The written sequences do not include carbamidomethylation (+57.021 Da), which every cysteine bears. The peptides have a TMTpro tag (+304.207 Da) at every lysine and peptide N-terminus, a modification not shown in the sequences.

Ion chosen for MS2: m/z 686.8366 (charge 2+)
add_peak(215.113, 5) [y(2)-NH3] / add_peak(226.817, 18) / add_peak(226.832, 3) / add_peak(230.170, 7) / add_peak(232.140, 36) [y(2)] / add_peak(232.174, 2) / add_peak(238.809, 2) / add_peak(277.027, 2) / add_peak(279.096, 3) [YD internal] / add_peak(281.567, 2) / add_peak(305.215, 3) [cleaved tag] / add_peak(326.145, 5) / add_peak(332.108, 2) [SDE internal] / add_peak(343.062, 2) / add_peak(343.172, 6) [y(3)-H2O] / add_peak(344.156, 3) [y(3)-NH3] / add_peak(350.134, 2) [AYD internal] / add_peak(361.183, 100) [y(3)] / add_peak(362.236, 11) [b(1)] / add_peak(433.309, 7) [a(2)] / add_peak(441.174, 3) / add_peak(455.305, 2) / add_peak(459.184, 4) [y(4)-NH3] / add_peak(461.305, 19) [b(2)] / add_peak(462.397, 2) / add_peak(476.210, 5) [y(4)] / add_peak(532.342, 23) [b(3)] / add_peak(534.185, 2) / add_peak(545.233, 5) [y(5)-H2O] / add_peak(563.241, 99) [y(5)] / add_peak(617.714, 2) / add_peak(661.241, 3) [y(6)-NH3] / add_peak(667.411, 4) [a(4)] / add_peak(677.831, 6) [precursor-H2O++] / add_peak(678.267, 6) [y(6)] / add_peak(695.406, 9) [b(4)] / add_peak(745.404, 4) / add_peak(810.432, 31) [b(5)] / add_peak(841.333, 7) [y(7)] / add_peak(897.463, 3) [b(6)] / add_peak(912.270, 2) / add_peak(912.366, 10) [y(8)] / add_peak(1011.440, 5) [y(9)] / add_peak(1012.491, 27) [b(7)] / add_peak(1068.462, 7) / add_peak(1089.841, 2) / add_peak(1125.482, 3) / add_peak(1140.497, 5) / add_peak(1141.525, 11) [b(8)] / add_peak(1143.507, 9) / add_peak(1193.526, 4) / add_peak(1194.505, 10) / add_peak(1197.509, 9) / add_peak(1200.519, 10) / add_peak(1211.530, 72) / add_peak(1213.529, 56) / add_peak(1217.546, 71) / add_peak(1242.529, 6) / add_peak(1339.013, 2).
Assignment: GVAYDSDEGR - 99%
Molecular formula: C51[13C]7H90N14[15N]2O22 | Monoisotopic mass: 1371.6591 Da | Mass error: -0.3 ppm | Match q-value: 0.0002 | Organism: Bdellovibrio bacteriovorus

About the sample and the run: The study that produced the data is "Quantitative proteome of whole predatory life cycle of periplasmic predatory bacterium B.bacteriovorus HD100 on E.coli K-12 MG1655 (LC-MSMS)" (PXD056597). Source species: Bdellovibrio bacteriovorus HD100. Protease for the digest: trypsin. Acquisition instrument: Orbitrap Fusion Lumos.